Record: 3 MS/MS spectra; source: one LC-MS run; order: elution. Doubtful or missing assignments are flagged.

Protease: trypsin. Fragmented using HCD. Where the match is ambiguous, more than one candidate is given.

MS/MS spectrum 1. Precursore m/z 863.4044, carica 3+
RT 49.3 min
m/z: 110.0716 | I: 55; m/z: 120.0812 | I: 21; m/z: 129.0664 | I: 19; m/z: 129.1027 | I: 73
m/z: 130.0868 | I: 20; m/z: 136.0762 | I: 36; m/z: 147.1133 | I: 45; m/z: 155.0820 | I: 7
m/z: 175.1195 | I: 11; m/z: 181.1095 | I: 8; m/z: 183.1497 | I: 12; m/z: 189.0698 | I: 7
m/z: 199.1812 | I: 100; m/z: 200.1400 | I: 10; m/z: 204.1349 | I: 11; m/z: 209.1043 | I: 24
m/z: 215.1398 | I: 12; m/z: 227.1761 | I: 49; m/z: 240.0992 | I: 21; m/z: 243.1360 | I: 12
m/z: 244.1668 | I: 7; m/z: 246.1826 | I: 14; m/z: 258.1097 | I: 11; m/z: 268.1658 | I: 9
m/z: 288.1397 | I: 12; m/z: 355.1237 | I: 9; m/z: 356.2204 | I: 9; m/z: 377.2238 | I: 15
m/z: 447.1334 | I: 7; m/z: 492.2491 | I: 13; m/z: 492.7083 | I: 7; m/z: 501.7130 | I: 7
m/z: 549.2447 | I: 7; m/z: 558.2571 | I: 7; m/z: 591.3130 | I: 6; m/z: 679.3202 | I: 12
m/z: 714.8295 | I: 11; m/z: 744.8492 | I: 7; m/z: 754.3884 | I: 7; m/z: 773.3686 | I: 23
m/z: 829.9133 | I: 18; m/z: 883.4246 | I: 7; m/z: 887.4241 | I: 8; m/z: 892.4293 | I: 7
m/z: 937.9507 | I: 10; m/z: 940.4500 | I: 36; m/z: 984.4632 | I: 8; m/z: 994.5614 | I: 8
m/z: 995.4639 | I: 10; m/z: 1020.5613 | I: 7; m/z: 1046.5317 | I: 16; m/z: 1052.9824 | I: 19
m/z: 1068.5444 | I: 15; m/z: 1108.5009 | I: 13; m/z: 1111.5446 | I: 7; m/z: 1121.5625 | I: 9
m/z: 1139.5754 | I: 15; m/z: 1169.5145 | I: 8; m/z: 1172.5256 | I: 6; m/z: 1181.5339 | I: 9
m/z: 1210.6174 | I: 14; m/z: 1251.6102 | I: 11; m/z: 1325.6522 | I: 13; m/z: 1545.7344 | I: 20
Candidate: LLEQDDTDLGYDAAKGEYVDMVK
Probability: 0.99
Theoretical neutral mass: 2587.2000 Da; Explained intensity: 67%; Bonds covered: 20 of 22; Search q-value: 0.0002; Precursor neutral mass: 2587.191 Da; Residues the ladder does not order: G10-Y11
Ion assignments:
m/z: 110.0716 | I: 55 = n/a; m/z: 120.0812 | I: 21 = n/a; m/z: 129.0664 | I: 19 = n/a; m/z: 129.1027 | I: 73 = y1-18
m/z: 130.0868 | I: 20 = y1-17; m/z: 136.0762 | I: 36 = Imm-Y; m/z: 147.1133 | I: 45 = y1; m/z: 155.0820 | I: 7 = n/a
m/z: 175.1195 | I: 11 = n/a; m/z: 181.1095 | I: 8 = n/a; m/z: 183.1497 | I: 12 = n/a; m/z: 189.0698 | I: 7 = n/a
m/z: 199.1812 | I: 100 = a2; m/z: 200.1400 | I: 10 = int. AK; m/z: 204.1349 | I: 11 = n/a; m/z: 209.1043 | I: 24 = n/a
m/z: 215.1398 | I: 12 = int. LE-28; m/z: 227.1761 | I: 49 = b2; m/z: 240.0992 | I: 21 = int. EQ-18; m/z: 243.1360 | I: 12 = int. LE
m/z: 244.1668 | I: 7 = n/a; m/z: 246.1826 | I: 14 = y2; m/z: 258.1097 | I: 11 = int. EQ; m/z: 268.1658 | I: 9 = n/a
m/z: 288.1397 | I: 12 = n/a; m/z: 355.1237 | I: 9 = n/a; m/z: 356.2204 | I: 9 = b3; m/z: 377.2238 | I: 15 = y3
m/z: 447.1334 | I: 7 = n/a; m/z: 492.2491 | I: 13 = y4; m/z: 492.7083 | I: 7 = n/a; m/z: 501.7130 | I: 7 = n/a
m/z: 549.2447 | I: 7 = n/a; m/z: 558.2571 | I: 7 = n/a; m/z: 591.3130 | I: 6 = y5; m/z: 679.3202 | I: 12 = n/a
m/z: 714.8295 | I: 11 = n/a; m/z: 744.8492 | I: 7 = n/a; m/z: 754.3884 | I: 7 = y6; m/z: 773.3686 | I: 23 = y14(2+)
m/z: 829.9133 | I: 18 = y15(2+); m/z: 883.4246 | I: 7 = y7; m/z: 887.4241 | I: 8 = y16(2+); m/z: 892.4293 | I: 7 = n/a
m/z: 937.9507 | I: 10 = y17(2+); m/z: 940.4500 | I: 36 = y8; m/z: 984.4632 | I: 8 = n/a; m/z: 994.5614 | I: 8 = n/a
m/z: 995.4639 | I: 10 = y18(2+); m/z: 1020.5613 | I: 7 = n/a; m/z: 1046.5317 | I: 16 = n/a; m/z: 1052.9824 | I: 19 = y19(2+)
m/z: 1068.5444 | I: 15 = y9; m/z: 1108.5009 | I: 13 = y20-17(2+); m/z: 1111.5446 | I: 7 = n/a; m/z: 1121.5625 | I: 9 = y10-18
m/z: 1139.5754 | I: 15 = y10; m/z: 1169.5145 | I: 8 = n/a; m/z: 1172.5256 | I: 6 = y21-18(2+); m/z: 1181.5339 | I: 9 = y21(2+)
m/z: 1210.6174 | I: 14 = y11; m/z: 1251.6102 | I: 11 = n/a; m/z: 1325.6522 | I: 13 = y12; m/z: 1545.7344 | I: 20 = y14

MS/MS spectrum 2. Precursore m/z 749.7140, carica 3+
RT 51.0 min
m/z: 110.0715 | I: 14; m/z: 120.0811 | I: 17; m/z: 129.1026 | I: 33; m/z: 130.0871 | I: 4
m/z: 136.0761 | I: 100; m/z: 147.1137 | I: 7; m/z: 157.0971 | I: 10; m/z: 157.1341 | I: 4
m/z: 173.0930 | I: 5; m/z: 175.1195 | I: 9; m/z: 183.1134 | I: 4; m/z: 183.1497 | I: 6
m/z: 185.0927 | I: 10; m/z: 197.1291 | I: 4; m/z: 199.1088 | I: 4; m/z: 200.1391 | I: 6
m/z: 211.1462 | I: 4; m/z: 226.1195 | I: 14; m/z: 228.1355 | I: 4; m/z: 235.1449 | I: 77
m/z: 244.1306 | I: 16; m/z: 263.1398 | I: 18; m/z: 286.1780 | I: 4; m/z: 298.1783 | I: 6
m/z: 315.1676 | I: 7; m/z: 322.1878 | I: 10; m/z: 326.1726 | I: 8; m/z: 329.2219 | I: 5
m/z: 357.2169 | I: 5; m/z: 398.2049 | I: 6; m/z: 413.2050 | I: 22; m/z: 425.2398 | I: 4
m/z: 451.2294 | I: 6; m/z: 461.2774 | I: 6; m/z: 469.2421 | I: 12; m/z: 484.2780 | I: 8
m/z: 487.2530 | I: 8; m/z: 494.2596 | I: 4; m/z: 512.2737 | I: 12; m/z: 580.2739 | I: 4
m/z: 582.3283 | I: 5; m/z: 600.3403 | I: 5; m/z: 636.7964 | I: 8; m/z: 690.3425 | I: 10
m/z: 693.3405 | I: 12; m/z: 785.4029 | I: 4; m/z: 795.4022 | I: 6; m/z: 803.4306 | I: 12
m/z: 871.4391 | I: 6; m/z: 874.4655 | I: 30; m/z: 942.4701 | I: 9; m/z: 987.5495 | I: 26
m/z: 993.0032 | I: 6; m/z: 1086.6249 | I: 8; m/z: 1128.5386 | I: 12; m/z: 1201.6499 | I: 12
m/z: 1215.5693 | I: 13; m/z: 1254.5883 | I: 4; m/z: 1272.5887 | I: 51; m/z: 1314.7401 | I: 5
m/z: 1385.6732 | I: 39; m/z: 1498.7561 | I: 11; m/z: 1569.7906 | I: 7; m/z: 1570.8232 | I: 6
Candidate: YVSGVATAILGSGEFSKEEFR
Probability: 0.99
Theoretical neutral mass: 2246.1219 Da; Explained intensity: 65%; Bonds covered: 14 of 20; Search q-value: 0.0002; Precursor neutral mass: 2246.120 Da; Residues the ladder does not order: Y1-V2, S3-V5, A6-T7, G13-E14, S16-K17
Ion assignments:
m/z: 110.0715 | I: 14 = n/a; m/z: 120.0811 | I: 17 = Imm-F; m/z: 129.1026 | I: 33 = int. GV-28; m/z: 130.0871 | I: 4 = n/a
m/z: 136.0761 | I: 100 = Imm-Y; m/z: 147.1137 | I: 7 = n/a; m/z: 157.0971 | I: 10 = int. GV; m/z: 157.1341 | I: 4 = n/a
m/z: 173.0930 | I: 5 = int. AT; m/z: 175.1195 | I: 9 = y1; m/z: 183.1134 | I: 4 = n/a; m/z: 183.1497 | I: 6 = n/a
m/z: 185.0927 | I: 10 = n/a; m/z: 197.1291 | I: 4 = n/a; m/z: 199.1088 | I: 4 = n/a; m/z: 200.1391 | I: 6 = n/a
m/z: 211.1462 | I: 4 = n/a; m/z: 226.1195 | I: 14 = y3(2+); m/z: 228.1355 | I: 4 = int. GVA; m/z: 235.1449 | I: 77 = a2
m/z: 244.1306 | I: 16 = int. VSG; m/z: 263.1398 | I: 18 = b2; m/z: 286.1780 | I: 4 = int. TAI; m/z: 298.1783 | I: 6 = n/a
m/z: 315.1676 | I: 7 = int. SGVA; m/z: 322.1878 | I: 10 = y2; m/z: 326.1726 | I: 8 = n/a; m/z: 329.2219 | I: 5 = n/a
m/z: 357.2169 | I: 5 = int. ATAI; m/z: 398.2049 | I: 6 = y6(2+); m/z: 413.2050 | I: 22 = n/a; m/z: 425.2398 | I: 4 = n/a
m/z: 451.2294 | I: 6 = y3; m/z: 461.2774 | I: 6 = n/a; m/z: 469.2421 | I: 12 = n/a; m/z: 484.2780 | I: 8 = n/a
m/z: 487.2530 | I: 8 = n/a; m/z: 494.2596 | I: 4 = n/a; m/z: 512.2737 | I: 12 = n/a; m/z: 580.2739 | I: 4 = y4
m/z: 582.3283 | I: 5 = n/a; m/z: 600.3403 | I: 5 = n/a; m/z: 636.7964 | I: 8 = y11(2+); m/z: 690.3425 | I: 10 = n/a
m/z: 693.3405 | I: 12 = y12(2+); m/z: 785.4029 | I: 4 = y14(2+); m/z: 795.4022 | I: 6 = y6; m/z: 803.4306 | I: 12 = n/a
m/z: 871.4391 | I: 6 = y16(2+); m/z: 874.4655 | I: 30 = n/a; m/z: 942.4701 | I: 9 = y7; m/z: 987.5495 | I: 26 = n/a
m/z: 993.0032 | I: 6 = y19(2+); m/z: 1086.6249 | I: 8 = n/a; m/z: 1128.5386 | I: 12 = y9; m/z: 1201.6499 | I: 12 = n/a
m/z: 1215.5693 | I: 13 = y10; m/z: 1254.5883 | I: 4 = y11-18; m/z: 1272.5887 | I: 51 = y11; m/z: 1314.7401 | I: 5 = n/a
m/z: 1385.6732 | I: 39 = y12; m/z: 1498.7561 | I: 11 = y13; m/z: 1569.7906 | I: 7 = y14; m/z: 1570.8232 | I: 6 = n/a

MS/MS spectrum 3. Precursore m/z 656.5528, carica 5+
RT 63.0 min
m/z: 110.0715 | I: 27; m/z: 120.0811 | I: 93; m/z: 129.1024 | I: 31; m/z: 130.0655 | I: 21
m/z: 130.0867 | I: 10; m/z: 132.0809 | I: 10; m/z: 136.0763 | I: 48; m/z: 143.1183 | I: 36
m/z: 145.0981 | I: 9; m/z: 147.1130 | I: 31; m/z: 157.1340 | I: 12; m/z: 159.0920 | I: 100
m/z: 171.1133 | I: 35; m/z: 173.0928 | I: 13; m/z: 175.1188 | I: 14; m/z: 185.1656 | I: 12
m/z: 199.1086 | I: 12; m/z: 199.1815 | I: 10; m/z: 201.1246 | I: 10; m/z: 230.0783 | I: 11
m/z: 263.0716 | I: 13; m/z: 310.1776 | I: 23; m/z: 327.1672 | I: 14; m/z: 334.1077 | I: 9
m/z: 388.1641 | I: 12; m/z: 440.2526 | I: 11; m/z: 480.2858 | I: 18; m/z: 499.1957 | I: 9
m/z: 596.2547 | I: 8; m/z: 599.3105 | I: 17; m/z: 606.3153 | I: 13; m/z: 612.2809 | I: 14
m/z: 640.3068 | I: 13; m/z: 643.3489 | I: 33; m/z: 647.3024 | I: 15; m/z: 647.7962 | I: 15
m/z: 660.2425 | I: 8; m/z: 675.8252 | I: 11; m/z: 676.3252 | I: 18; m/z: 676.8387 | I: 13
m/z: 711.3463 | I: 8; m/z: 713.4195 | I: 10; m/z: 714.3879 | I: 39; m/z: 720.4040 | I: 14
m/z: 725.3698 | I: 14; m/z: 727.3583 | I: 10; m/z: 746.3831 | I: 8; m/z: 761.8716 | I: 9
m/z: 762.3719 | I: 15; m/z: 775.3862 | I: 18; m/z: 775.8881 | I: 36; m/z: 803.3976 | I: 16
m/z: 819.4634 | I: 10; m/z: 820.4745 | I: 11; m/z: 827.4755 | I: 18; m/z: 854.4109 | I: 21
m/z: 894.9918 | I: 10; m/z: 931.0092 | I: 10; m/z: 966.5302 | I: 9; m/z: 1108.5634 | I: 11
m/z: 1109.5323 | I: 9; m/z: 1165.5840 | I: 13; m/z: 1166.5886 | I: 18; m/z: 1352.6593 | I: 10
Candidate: AVM(+15.99)DAATIAGLHPLHLIHETTATALAYGIYK
Probability: 0.60
Precursor neutral mass: 3277.728 Da
Ion assignments:
m/z: 110.0715 | I: 27 = Imm-H; m/z: 120.0811 | I: 93 = n/a; m/z: 129.1024 | I: 31 = y1-18; m/z: 130.0655 | I: 21 = n/a
m/z: 130.0867 | I: 10 = y1-17; m/z: 132.0809 | I: 10 = n/a; m/z: 136.0763 | I: 48 = Imm-Y; m/z: 143.1183 | I: 36 = a2
m/z: 145.0981 | I: 9 = n/a; m/z: 147.1130 | I: 31 = y1; m/z: 157.1340 | I: 12 = n/a; m/z: 159.0920 | I: 100 = n/a
m/z: 171.1133 | I: 35 = b2; m/z: 173.0928 | I: 13 = n/a; m/z: 175.1188 | I: 14 = n/a; m/z: 185.1656 | I: 12 = n/a
m/z: 199.1086 | I: 12 = n/a; m/z: 199.1815 | I: 10 = n/a; m/z: 201.1246 | I: 10 = n/a; m/z: 230.0783 | I: 11 = n/a
m/z: 263.0716 | I: 13 = n/a; m/z: 310.1776 | I: 23 = y2; m/z: 327.1672 | I: 14 = n/a; m/z: 334.1077 | I: 9 = int. M(+15.99)DA
m/z: 388.1641 | I: 12 = n/a; m/z: 440.2526 | I: 11 = n/a; m/z: 480.2858 | I: 18 = y4; m/z: 499.1957 | I: 9 = n/a
m/z: 596.2547 | I: 8 = n/a; m/z: 599.3105 | I: 17 = n/a; m/z: 606.3153 | I: 13 = n/a; m/z: 612.2809 | I: 14 = n/a
m/z: 640.3068 | I: 13 = n/a; m/z: 643.3489 | I: 33 = y5; m/z: 647.3024 | I: 15 = n/a; m/z: 647.7962 | I: 15 = n/a
m/z: 660.2425 | I: 8 = n/a; m/z: 675.8252 | I: 11 = n/a; m/z: 676.3252 | I: 18 = n/a; m/z: 676.8387 | I: 13 = n/a
m/z: 711.3463 | I: 8 = n/a; m/z: 713.4195 | I: 10 = n/a; m/z: 714.3879 | I: 39 = y6; m/z: 720.4040 | I: 14 = n/a
m/z: 725.3698 | I: 14 = n/a; m/z: 727.3583 | I: 10 = n/a; m/z: 746.3831 | I: 8 = n/a; m/z: 761.8716 | I: 9 = n/a
m/z: 762.3719 | I: 15 = n/a; m/z: 775.3862 | I: 18 = n/a; m/z: 775.8881 | I: 36 = n/a; m/z: 803.3976 | I: 16 = n/a
m/z: 819.4634 | I: 10 = n/a; m/z: 820.4745 | I: 11 = n/a; m/z: 827.4755 | I: 18 = y7; m/z: 854.4109 | I: 21 = n/a
m/z: 894.9918 | I: 10 = n/a; m/z: 931.0092 | I: 10 = n/a; m/z: 966.5302 | I: 9 = b11-64; m/z: 1108.5634 | I: 11 = n/a
m/z: 1109.5323 | I: 9 = n/a; m/z: 1165.5840 | I: 13 = n/a; m/z: 1166.5886 | I: 18 = n/a; m/z: 1352.6593 | I: 10 = n/a